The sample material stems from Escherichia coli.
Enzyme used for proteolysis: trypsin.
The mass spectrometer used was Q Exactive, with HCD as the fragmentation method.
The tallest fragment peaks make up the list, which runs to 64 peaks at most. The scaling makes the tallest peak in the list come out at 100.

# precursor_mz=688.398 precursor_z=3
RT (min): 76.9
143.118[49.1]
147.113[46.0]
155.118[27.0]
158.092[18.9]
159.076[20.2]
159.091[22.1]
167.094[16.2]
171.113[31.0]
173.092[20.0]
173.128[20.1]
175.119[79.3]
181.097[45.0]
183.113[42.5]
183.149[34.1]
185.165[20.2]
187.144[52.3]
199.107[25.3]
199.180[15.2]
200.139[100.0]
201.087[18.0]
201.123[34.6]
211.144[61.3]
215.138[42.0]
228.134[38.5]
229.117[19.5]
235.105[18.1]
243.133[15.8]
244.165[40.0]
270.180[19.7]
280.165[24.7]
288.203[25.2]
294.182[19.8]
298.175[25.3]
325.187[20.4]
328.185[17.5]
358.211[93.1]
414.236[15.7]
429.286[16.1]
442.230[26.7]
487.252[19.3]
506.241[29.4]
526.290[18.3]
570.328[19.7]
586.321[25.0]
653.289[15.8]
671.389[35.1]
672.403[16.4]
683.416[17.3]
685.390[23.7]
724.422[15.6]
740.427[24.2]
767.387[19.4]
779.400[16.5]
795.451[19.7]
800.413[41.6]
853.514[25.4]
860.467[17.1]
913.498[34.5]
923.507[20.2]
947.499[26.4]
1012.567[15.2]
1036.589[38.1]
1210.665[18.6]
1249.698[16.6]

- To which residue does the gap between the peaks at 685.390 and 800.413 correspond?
  The peaks are 115.023 apart, matching aspartate (D) with residue mass 115.027.

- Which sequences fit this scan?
  (cam)-LKDGVGLLPTVLDVVENPK
How sure: 0.85

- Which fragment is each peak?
  a(1) = 143.118; y(1) = 147.113; b(1) = 171.113; b(3)-NH3++ = 199.107; y(2) = 244.165; internal VGL = 270.180; internal PTV-H2O = 280.165; internal PTV = 298.175; internal VLD = 328.185; y(3) = 358.211; b(3) = 414.236; internal VVEN = 442.230; y(4) = 487.252; internal PTVLD = 526.290; b(5) = 570.328; y(5) = 586.321; y(6) = 685.390; b(7) = 740.427; y(7) = 800.413; b(8) = 853.514; y(8) = 913.498; y(9) = 1012.567; y(11) = 1210.665

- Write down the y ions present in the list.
  y1, y2, y3, y4, y5, y6, y7, y8, y9 and y11.

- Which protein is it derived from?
  D-methionine-binding lipoprotein MetQ (metQ, Q8X8V9), residues 157 to 175.

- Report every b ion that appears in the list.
  b1, b3, b5, b7 and b8.